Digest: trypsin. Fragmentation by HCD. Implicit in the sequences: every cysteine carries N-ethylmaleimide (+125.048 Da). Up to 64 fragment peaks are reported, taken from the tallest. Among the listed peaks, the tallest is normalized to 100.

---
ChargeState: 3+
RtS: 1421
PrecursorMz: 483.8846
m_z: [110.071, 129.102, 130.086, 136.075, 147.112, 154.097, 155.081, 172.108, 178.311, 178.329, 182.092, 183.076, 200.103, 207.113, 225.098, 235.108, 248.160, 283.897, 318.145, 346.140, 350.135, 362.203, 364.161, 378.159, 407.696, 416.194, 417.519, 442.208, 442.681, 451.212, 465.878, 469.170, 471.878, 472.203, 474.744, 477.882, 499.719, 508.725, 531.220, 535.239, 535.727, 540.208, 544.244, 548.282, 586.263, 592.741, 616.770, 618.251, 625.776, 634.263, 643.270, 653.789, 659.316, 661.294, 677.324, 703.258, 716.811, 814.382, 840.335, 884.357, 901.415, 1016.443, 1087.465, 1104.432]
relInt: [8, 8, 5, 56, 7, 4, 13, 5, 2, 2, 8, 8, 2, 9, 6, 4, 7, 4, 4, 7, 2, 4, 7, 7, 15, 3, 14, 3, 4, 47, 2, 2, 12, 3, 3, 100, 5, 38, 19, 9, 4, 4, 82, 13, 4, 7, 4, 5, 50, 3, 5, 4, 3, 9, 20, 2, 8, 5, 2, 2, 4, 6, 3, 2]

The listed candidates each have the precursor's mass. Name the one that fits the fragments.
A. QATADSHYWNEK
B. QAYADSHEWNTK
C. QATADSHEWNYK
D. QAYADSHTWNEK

B

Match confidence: 99%
Assigned peaks: 110.071 = imm H | 129.102 = y1-18 | 130.086 = y1-17 | 136.075 = imm Y | 147.112 = y1 | 172.108 = a2 | 182.092 = b2-18 | 183.076 = b2-17 | 200.103 = b2 | 207.113 = int(AY-28) | 225.098 = int(SH) | 235.108 = int(AY) | 248.160 = y2 | 346.140 = b3-17 | 350.135 = int(YAD) | 362.203 = y3 | 378.159 = b7-18^2 | 407.696 = y6^2 | 416.194 = b4-18 | 417.519 = y10^3 | 442.208 = y7-18^2 | 442.681 = b8-18^2 | 451.212 = y7^2 | 469.170 = int(DSHE) | 477.882 = parent-18^3 | 499.719 = y8-18^2 | 508.725 = y8^2 | 531.220 = b5-18 | 535.239 = y9-18^2 | 544.244 = y9^2 | 548.282 = y4 | 592.741 = b10-18^2 | 616.770 = y10-18^2 | 618.251 = b6-18 | 625.776 = y10^2 | 643.270 = b11-18^2 | 659.316 = y5-18 | 661.294 = y11^2 | 677.324 = y5 | 814.382 = y6 | 884.357 = b8-18 | 901.415 = y7 | 1016.443 = y8